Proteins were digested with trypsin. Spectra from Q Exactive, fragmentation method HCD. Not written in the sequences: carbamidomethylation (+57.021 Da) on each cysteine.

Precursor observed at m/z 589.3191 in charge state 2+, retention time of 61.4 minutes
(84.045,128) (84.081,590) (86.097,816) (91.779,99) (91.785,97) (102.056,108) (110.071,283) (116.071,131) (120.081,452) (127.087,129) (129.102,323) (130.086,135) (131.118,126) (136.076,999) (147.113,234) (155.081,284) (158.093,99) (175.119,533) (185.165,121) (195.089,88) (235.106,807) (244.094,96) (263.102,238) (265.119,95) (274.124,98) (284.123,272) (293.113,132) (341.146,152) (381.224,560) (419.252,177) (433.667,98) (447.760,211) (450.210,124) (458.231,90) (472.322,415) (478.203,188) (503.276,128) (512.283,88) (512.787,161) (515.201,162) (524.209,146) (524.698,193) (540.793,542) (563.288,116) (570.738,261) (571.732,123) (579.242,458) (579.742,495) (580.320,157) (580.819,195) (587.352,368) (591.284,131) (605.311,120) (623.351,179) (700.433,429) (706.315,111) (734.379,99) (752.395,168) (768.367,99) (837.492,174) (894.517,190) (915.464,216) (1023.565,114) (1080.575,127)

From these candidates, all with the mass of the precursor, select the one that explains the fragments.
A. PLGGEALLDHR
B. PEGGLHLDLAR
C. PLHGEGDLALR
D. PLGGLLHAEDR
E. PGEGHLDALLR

E, sequence PGEGHLDALLR.

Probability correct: 99%
Marked peaks: 175.119 y1, 472.322 y4, 587.352 y5, 700.433 y6, 837.492 y7, 419.252 y7++, 894.517 y8, 447.760 y8++, 1023.565 y9, 512.283 y9++, 1080.575 y10, 540.793 y10++, 155.081 b2, 284.123 b3, 341.146 b4, 478.203 b5, 591.284 b6, 706.315 b7, 158.093 y1-NH3, 503.276 y9-H2O++, 127.087 a2, 450.210 a5, 580.320 parent-H2O++, 195.089 int GH, 244.094 int GEG, 84.045 Imm-E-H2O, 86.097 Imm-L/I, 102.056 Imm-E, 110.071 Imm-H, 580.819 parent-H2O++ isotope